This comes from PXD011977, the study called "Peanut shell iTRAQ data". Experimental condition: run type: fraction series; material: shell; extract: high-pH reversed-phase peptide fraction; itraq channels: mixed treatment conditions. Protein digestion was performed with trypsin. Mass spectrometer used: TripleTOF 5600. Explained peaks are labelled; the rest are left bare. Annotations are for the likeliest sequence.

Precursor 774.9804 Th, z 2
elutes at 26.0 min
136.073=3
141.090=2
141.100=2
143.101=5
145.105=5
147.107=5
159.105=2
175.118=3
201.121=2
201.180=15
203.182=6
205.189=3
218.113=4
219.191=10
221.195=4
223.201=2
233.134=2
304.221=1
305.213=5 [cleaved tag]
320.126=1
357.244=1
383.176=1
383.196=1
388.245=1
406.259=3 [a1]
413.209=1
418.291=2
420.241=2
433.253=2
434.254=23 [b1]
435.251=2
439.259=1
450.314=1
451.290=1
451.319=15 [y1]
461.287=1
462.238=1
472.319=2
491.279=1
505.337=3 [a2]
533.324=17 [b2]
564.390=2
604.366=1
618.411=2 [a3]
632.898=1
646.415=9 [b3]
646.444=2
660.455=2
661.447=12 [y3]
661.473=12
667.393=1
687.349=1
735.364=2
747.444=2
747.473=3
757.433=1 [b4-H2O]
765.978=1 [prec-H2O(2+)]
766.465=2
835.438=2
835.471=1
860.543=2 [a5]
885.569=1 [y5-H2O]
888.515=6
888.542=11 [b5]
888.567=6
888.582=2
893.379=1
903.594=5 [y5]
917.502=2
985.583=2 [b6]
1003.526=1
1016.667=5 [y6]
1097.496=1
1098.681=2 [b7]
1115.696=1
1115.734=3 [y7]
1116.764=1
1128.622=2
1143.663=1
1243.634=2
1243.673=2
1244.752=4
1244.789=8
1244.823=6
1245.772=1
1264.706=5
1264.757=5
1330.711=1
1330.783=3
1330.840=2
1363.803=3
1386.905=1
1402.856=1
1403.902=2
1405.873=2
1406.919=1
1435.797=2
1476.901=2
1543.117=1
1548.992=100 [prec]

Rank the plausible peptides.
(itraq8)-EVIELPIK(itraq8), 99%

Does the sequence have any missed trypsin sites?
No, none.

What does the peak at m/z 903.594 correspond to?
At m/z 903.594: y5, corresponding to the last 5 residues (ELPIK), charge 1+.

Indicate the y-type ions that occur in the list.
y1, y3, y5, y6 and y7.

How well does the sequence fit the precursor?
The theoretical m/z is 774.9947, which gives an error of -18.4 ppm.